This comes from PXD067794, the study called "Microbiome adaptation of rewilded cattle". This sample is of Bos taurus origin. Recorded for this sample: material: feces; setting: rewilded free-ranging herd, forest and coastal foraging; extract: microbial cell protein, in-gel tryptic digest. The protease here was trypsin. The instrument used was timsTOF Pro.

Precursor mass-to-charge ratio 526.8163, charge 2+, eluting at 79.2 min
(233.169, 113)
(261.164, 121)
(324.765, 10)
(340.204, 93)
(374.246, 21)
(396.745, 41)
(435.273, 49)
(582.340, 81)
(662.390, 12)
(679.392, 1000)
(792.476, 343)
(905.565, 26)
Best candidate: FLLPFIFR (prob. 99%)
Modifications: none
Elemental formula: C56H81N11O9
Calculated mass: 1051.6219 Da
Precursor mass error: -3.6 ppm
Explained intensity: 99%
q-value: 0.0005
Protein: Anion exchange protein (SLC4A1, Q9XSW5)
Organism: Bos taurus
Precursor neutral mass: 1051.618 Da
Assignments:
- a2, 233.169
- b2, 261.164
- y5^2, 340.204
- b3, 374.246
- y6^2, 396.745
- y3, 435.273
- y4, 582.340
- y5, 679.392
- y6, 792.476
- y7, 905.565